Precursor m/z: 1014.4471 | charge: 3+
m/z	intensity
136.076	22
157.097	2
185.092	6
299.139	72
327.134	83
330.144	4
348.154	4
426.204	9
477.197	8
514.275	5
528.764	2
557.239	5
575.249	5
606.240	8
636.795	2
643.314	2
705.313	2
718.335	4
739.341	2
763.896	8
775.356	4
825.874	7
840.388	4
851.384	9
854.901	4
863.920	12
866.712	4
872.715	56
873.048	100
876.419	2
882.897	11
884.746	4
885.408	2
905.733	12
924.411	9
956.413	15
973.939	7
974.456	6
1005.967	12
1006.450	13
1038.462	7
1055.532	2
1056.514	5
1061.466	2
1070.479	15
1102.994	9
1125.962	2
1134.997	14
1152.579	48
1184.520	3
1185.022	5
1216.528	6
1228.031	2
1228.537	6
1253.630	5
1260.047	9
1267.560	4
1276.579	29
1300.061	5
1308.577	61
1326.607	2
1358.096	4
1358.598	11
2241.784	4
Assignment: YYVPSYEEVM(ox)NTNYSEARGEEQNPR
Certainty: secure
Other candidates: none found
Molecular formula: C130H189N35O48S | Theoretical neutral mass: 3040.3145 Da | Precursor mass error: +1.6 ppm | Share of listed intensity explained: 75% | Cleavages seen: 16 of 24 | Organism: Homo sapiens | Precursor neutral mass: 3040.319 Da
What each peak is: y(4) = 514.275; y(5) = 643.314; y(9) = 1056.514; y(9)²⁺ = 528.764; y(11)²⁺ = 636.795; y(12)²⁺ = 718.335; y(13)²⁺ = 775.356; y(14)²⁺ = 825.874; y(15)²⁺ = 882.897; y(16)²⁺ = 956.413; y(17)²⁺ = 1005.967; y(18)²⁺ = 1070.479; y(19)²⁺ = 1134.997; y(20)²⁺ = 1216.528; y(21)²⁺ = 1260.047; y(22)²⁺ = 1308.577; y(22)³⁺ = 872.715; y(23)²⁺ = 1358.096; b(2) = 327.134; b(3) = 426.204; y(18)-H2O²⁺ = 1061.466; y(19)-CH4SO²⁺ = 1102.994; y(22)-CH4SO²⁺ = 1276.579; y(22)-NH3²⁺ = 1300.061; a(2) = 299.139; internal PS-CO = 157.097; internal PS = 185.092; internal NTN = 330.144; internal PSY = 348.154; internal PSYE = 477.197; internal PSYEE = 606.240; internal PSYEEV = 705.313; Imm-Y = 136.076; y(22)³⁺ isotope = 873.048; y(23)²⁺ isotope = 1358.598

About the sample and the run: In terms of species, the sample is from Homo sapiens. Proteins were digested with trypsin. For these spectra the fragmentation method was HCD.